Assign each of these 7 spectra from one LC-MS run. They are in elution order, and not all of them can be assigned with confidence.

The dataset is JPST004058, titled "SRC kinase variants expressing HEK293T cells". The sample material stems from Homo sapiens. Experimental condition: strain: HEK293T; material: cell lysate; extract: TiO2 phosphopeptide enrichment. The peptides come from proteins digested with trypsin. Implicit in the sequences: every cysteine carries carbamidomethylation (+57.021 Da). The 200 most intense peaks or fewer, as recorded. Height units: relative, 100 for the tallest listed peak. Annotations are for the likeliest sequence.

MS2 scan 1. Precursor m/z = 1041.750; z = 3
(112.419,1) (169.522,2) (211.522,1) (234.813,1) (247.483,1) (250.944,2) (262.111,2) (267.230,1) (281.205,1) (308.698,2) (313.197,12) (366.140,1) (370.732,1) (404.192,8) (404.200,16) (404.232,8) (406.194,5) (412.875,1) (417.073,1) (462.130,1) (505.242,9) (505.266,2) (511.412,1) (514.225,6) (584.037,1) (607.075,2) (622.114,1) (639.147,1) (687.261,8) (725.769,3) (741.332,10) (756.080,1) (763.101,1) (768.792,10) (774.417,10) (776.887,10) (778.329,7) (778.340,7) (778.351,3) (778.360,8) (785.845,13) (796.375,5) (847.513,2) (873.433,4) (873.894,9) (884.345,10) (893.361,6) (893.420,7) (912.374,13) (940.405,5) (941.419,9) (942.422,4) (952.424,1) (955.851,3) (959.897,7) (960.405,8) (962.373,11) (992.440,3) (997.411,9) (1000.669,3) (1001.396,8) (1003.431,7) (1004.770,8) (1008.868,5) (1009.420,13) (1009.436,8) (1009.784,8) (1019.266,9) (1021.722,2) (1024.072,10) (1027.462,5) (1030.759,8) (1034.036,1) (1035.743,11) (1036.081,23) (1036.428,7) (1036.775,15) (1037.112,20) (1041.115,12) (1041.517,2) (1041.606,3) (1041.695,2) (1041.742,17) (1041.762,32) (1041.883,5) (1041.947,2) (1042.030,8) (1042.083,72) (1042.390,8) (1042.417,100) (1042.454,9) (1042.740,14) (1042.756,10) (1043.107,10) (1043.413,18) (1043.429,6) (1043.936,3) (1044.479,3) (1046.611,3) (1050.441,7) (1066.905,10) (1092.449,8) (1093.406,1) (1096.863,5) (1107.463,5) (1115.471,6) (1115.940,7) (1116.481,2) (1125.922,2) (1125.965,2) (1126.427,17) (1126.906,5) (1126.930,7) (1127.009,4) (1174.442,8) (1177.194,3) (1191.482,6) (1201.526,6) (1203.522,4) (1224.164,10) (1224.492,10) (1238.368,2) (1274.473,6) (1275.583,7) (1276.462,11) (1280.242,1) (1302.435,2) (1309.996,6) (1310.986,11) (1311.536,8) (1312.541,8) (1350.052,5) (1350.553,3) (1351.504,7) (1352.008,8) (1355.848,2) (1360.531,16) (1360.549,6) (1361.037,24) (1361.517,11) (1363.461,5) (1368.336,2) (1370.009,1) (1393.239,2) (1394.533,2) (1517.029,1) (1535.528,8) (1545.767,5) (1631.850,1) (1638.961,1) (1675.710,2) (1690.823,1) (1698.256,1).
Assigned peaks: y3 404.192, y4 505.242, y7 778.340, y8 893.361, y9 992.440, y10 1107.463, y14 1535.528, b7 687.261, b10 940.405, b11 1027.462, b11^2 514.225, b13 1201.526, b18 1675.710, b23^2 1115.940, b26^2 1274.473, b27^2 1309.996, b28^2 1360.531, b11-H2O 1009.436, b17-H2O^2 785.845, b21-H3PO4^2 959.897, b28-H3PO4^2 1311.536, b28-H2O^2 1351.504, precursor-H2O^3 1035.743, precursor^3 1041.742, b21-H3PO4^2 iso1 960.405, precursor-H2O^3 iso1 1036.081, b28-H2O^2 iso1 1352.008, b28^2 iso1 1361.037
Possible sequences:
- HSSNSSSGPVSSSSATQSS[Phospho]SSDVDSDATPCK (15%)
- HSSNSSSGPVSSSSATQSSS[Phospho]SDVDSDATPCK (15%)
- HSSNSSSGPVSS[Phospho]SSATQSSSSDVDSDATPCK (10%)
- HSSNSSSGPVSSSSATQS[Phospho]SSSDVDSDATPCK (10%)
Same sequence; the site is what is uncertain.

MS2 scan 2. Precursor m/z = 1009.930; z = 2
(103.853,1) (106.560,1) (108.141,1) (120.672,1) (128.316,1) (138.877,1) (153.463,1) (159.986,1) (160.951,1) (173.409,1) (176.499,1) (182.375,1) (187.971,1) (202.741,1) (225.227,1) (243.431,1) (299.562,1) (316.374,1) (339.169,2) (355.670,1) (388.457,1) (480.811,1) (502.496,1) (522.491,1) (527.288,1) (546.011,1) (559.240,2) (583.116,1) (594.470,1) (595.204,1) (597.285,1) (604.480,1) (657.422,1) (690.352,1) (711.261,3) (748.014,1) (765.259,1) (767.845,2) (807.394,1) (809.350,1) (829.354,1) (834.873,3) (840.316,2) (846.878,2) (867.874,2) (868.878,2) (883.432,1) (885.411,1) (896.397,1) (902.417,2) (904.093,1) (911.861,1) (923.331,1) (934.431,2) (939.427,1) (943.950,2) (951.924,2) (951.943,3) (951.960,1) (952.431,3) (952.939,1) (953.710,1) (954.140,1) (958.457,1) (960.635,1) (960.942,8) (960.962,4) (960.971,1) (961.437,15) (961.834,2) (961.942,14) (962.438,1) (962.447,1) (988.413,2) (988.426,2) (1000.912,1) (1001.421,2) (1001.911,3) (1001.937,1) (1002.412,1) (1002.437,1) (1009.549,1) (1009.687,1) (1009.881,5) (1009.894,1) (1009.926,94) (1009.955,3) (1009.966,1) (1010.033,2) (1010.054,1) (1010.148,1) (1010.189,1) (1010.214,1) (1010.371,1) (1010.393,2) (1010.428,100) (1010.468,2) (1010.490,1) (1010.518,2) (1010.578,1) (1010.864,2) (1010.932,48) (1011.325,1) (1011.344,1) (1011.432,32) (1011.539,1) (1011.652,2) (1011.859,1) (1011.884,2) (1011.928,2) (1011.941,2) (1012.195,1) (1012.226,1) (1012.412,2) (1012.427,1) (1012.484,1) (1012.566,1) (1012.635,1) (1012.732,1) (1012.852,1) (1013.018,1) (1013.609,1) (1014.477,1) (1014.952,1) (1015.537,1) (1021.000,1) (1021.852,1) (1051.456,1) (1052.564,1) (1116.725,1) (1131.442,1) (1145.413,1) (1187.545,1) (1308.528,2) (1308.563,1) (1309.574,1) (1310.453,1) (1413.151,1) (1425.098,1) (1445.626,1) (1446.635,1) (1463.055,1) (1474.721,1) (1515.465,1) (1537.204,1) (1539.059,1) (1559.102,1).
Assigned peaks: y6 711.261, y7 840.316, b9 1051.456, b11 1308.563, b12 1445.626, b15^2 867.874, y15-H3PO4^2 846.878, precursor-H3PO4^2 960.942, precursor-H2O^2 1000.912, precursor-H3PO4^2 iso1 961.437, precursor-H3PO4^2 iso2 961.942, precursor-H3PO4^2 iso3 962.438, precursor-H3PO4^2 iso3 962.447, precursor-H2O^2 iso1 1001.421, b11 iso1 1309.574, b12 iso1 1446.635
Possible sequences:
- LDSDQQHNLQEHSTTS[Phospho]V (65%)
- LDSDQQHNLQEHS[Phospho]TTSV (10%)
- LDSDQQHNLQEHST[Phospho]TSV (5%)
- LDSDQQHNLQEHSTT[Phospho]SV (5%)
Same sequence; the site is what is uncertain.

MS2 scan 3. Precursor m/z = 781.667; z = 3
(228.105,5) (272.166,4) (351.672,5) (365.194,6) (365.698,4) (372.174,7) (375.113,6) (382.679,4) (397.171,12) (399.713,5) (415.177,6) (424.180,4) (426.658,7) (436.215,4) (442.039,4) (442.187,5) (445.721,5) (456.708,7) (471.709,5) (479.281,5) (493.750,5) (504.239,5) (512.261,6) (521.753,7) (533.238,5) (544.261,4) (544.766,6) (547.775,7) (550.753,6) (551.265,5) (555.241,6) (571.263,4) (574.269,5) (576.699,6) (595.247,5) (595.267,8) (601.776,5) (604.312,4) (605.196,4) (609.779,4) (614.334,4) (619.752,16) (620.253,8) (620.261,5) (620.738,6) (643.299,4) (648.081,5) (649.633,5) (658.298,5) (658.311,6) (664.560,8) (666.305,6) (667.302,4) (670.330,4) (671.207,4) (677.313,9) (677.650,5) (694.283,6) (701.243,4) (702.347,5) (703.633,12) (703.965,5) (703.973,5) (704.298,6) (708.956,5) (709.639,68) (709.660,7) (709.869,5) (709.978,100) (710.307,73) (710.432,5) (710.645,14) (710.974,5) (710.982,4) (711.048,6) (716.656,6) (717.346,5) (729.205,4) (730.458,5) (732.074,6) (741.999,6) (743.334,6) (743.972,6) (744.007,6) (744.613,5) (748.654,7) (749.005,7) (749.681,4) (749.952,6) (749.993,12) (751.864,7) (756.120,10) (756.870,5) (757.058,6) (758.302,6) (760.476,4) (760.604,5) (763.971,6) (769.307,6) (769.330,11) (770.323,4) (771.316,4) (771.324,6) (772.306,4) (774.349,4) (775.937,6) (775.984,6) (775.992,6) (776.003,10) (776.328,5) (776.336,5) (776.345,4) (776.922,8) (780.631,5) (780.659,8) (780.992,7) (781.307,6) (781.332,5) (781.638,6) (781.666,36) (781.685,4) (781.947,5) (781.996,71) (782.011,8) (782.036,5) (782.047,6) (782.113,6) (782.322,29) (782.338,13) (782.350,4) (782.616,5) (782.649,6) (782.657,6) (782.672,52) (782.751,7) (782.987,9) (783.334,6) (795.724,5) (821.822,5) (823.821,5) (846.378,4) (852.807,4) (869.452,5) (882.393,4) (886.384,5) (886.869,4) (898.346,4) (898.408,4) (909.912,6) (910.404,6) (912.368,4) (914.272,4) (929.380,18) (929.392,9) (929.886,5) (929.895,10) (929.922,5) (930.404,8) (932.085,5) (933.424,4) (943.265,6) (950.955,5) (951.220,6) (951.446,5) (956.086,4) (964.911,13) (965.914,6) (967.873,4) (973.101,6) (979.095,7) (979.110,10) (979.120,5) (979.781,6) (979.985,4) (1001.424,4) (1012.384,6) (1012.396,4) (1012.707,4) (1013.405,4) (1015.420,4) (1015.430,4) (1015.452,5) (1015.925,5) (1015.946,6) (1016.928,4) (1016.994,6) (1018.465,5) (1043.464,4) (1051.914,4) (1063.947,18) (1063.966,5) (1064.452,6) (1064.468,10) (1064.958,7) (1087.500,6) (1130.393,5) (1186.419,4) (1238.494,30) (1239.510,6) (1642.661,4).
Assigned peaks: y5 595.247, y7 769.307, y8 898.346, y9 1012.384, y11 1238.494, y11^2 619.752, y14 1642.661, y14^2 821.822, y16^2 929.392, y17^2 964.911, y18^2 1015.452, y19^2 1063.966, y19^3 709.639, b4 415.177, b11^2 601.776, b12^2 666.305, y10-H3PO4 1043.464, b4-H2O 397.171, b6-H2O 555.241, b10-H2O 1087.500, b19-H3PO4^2 1001.424, precursor-H3PO4^3 749.005, precursor-NH3^3 775.992, precursor^3 781.666, y11^2 iso1 620.253, y19^3 iso1 709.978, y19^3 iso2 710.307, y19^3 iso3 710.645, precursor-NH3^3 iso1 776.328, precursor^3 iso1 781.996, y16^2 iso1 929.886, y16^2 iso1 929.895, y16^2 iso2 930.404, y18^2 iso1 1015.946, y19^2 iso1 1064.468
Possible sequences:
- ESPTASKPCFPENESSPSS[Phospho]PK (55%)
- ESPTASKPCFPENESS[Phospho]PSSPK (20%)
- ESPTASKPCFPENESSPS[Phospho]SPK (15%)
- ESPTASKPCFPENES[Phospho]SPSSPK (5%)
Same sequence; the site is what is uncertain.

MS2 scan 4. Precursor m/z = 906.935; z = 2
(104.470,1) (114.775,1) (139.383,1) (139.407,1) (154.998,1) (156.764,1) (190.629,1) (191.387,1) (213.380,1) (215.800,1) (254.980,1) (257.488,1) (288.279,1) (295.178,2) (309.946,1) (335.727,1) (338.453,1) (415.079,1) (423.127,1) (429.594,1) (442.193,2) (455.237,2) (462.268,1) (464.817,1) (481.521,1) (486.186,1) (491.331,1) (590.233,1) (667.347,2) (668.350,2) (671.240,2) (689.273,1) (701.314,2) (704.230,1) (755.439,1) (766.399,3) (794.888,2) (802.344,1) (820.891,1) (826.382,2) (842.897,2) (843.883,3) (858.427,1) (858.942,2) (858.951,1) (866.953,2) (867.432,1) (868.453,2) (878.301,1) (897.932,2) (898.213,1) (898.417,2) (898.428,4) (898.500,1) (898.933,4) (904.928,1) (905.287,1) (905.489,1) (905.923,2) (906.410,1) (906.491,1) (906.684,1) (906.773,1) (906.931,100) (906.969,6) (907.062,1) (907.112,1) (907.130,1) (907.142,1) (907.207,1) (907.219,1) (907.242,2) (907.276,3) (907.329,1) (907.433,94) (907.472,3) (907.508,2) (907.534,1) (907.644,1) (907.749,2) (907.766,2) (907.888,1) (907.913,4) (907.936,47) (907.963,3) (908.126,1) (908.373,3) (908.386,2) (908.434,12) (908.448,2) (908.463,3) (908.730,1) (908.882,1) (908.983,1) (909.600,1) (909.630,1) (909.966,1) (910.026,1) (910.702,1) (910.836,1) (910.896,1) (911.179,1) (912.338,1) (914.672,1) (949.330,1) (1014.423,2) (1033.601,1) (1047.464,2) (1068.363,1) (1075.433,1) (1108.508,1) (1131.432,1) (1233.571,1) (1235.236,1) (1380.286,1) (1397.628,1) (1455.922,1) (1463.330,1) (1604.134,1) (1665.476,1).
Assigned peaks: y4 590.233, y8 1047.464, y14^2 842.897, b6 667.347, b7 766.399, b3-H2O 295.178, precursor-H2O^2 897.932, precursor-NH3^2 898.417, precursor-H2O^2 iso1 898.428, precursor-H2O^2 iso2 898.933
Possible sequences:
- KPSPQEVSELQATY[Phospho]R (85%)
Mods: phosphorylation on Y14
Monoisotopic mass: 1811.8455 Da

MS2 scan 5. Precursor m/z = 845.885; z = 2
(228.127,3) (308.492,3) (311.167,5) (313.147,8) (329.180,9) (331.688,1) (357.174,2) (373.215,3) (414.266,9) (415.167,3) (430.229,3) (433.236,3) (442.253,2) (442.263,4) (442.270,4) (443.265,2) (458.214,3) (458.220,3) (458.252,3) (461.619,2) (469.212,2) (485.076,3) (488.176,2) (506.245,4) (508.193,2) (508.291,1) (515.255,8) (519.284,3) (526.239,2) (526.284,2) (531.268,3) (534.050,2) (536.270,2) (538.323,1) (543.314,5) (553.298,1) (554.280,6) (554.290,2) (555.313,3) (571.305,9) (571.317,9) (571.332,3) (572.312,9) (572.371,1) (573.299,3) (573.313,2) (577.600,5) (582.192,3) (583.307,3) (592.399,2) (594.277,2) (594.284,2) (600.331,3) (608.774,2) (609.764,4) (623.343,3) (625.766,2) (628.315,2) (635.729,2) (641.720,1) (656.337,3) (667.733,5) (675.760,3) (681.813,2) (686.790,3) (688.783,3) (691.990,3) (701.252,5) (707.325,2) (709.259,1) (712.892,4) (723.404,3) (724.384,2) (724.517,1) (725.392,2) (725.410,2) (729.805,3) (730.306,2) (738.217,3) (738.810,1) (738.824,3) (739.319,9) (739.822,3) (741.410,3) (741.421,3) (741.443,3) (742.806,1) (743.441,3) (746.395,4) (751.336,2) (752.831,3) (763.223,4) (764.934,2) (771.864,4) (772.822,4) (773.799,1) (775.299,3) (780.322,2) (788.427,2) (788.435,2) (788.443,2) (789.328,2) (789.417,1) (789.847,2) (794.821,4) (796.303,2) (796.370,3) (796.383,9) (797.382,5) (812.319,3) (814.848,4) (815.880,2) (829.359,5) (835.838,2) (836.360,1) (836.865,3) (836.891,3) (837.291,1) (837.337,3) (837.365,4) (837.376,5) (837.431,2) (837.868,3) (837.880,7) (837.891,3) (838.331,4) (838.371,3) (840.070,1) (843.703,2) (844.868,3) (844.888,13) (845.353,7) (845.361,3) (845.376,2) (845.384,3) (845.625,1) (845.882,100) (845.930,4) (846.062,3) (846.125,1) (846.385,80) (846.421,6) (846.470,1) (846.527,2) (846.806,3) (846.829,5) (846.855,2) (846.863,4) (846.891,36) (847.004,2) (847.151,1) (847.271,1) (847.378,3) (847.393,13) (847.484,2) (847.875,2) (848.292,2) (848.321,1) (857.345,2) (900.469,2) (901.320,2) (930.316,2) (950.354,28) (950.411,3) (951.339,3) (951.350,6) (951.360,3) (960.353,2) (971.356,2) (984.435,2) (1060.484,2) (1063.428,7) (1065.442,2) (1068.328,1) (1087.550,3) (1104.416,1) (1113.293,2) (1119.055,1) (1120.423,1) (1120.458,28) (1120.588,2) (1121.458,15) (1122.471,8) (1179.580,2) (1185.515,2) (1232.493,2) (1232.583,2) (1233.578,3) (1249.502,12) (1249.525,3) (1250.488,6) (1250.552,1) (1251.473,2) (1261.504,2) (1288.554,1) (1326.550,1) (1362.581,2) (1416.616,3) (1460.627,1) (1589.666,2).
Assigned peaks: y4 506.245, y6 707.325, y7 950.354, y8 1063.428, y9 1120.458, y10 1249.502, y11 1362.581, y12^2 738.824, y13^2 789.328, b3 329.180, b4 442.263, b5 571.305, b7 741.410, b8 984.435, b10 1185.515, y12-H2O^2 729.805, y13-H2O^2 780.322, b3-H2O 311.167, b5-H2O 553.298, b5-NH3 554.280, b7-H2O 723.404, b7-NH3 724.384, a4 414.266, a5 543.314, precursor-H2O^2 836.865, precursor-NH3^2 837.376, precursor^2 845.882, internal NLE 357.174, internal TNLE 458.220, b4 iso1 443.265, y12-H2O^2 iso1 730.306, precursor-NH3^2 iso1 837.880, y7 iso1 951.350, y9 iso1 1121.458, y9 iso2 1122.471
Possible sequences:
- LTNLEGIY[Phospho]NSETEK (99%)
Mods: phosphorylation on Y8
Monoisotopic mass: 1689.7499 Da

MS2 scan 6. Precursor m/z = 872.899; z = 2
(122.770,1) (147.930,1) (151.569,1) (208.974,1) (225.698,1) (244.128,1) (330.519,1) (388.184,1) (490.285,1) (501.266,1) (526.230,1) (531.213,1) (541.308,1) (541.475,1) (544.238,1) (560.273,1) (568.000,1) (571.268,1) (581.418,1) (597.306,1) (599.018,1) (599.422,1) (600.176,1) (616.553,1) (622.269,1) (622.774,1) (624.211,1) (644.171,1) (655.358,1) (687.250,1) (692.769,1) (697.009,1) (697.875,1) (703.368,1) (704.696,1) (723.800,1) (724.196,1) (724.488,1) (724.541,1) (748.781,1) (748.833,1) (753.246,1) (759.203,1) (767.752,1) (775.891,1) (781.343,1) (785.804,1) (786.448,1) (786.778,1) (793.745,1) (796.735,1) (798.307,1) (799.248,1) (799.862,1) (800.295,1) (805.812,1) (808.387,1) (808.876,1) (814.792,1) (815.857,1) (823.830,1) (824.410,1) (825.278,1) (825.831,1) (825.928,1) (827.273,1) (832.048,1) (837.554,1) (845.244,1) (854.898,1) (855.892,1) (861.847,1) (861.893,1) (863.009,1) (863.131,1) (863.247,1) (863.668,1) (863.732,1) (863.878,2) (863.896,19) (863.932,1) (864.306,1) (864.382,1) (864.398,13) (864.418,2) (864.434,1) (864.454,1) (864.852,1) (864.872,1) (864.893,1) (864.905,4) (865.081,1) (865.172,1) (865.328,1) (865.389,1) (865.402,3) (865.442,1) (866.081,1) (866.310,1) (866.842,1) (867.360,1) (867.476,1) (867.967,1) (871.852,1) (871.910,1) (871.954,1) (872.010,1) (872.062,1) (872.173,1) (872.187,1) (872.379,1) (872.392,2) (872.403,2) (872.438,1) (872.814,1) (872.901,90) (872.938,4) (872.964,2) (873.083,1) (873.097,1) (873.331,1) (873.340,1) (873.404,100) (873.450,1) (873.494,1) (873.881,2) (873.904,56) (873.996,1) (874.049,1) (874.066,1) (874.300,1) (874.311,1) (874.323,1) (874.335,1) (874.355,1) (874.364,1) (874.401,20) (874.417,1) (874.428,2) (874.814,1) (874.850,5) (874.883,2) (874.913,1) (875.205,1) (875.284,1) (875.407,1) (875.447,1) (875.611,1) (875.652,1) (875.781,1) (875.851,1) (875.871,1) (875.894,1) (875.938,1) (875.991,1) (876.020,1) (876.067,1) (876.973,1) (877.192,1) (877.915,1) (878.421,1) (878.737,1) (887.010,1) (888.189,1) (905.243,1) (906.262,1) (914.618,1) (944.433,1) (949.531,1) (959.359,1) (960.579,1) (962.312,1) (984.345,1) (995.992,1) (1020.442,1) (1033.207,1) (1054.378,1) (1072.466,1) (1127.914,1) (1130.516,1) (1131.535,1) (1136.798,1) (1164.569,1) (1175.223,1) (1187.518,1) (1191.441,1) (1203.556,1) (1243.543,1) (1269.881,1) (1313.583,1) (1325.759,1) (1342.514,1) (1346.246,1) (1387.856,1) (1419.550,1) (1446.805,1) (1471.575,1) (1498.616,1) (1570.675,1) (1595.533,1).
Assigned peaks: y4 560.273, y6 786.448, y8 1130.516, y12^2 808.387, b4 544.238, b7 959.359, b12 1570.675, y5-H2O 655.358, y10-NH3 1313.583, y12-NH3^2 799.862, b4-H2O 526.230, precursor-H2O^2 863.896, precursor^2 872.901
Possible sequences:
- EREEATY[Phospho]LLEQQR (90%)
- EREEAT[Phospho]YLLEQQR (5%)
Same sequence; the site is what is uncertain.
Mods: phosphorylation on Y7
Monoisotopic mass: 1743.7829 Da

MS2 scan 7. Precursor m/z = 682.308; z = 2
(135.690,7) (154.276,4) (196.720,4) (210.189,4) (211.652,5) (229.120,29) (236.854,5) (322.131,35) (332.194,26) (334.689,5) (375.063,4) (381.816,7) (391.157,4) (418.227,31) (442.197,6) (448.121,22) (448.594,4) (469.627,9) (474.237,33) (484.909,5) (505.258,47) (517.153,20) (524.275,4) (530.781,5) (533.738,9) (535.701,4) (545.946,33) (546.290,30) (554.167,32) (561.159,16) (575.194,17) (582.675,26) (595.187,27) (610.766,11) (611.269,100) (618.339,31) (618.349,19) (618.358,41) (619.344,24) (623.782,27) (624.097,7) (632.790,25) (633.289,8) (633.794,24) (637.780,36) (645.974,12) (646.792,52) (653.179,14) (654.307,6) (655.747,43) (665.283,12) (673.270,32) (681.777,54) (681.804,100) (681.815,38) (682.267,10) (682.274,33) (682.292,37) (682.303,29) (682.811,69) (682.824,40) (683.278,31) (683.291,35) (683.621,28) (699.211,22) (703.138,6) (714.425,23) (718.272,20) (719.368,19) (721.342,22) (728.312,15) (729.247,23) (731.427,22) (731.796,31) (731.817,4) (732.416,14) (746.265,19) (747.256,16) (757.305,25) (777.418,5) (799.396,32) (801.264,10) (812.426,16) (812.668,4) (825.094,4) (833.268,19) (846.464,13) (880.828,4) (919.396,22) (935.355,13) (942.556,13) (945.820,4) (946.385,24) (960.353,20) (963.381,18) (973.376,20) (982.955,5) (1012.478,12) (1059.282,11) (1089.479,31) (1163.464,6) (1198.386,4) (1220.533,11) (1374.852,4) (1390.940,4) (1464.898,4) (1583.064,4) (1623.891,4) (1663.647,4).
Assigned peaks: y4 418.227, y5 505.258, y6 618.349, y7 731.427, y8 846.464, y9 1089.479, y10 1220.533, y10^2 610.766, b4 517.153, y11-NH3^2 637.780, precursor^2 681.804, y10^2 iso1 611.269
Possible sequences:
- AAMY[Phospho]DIISSPSK as its M+1 isotope (90%)
Mods: phosphorylation on Y4
Monoisotopic mass: 1361.5938 Da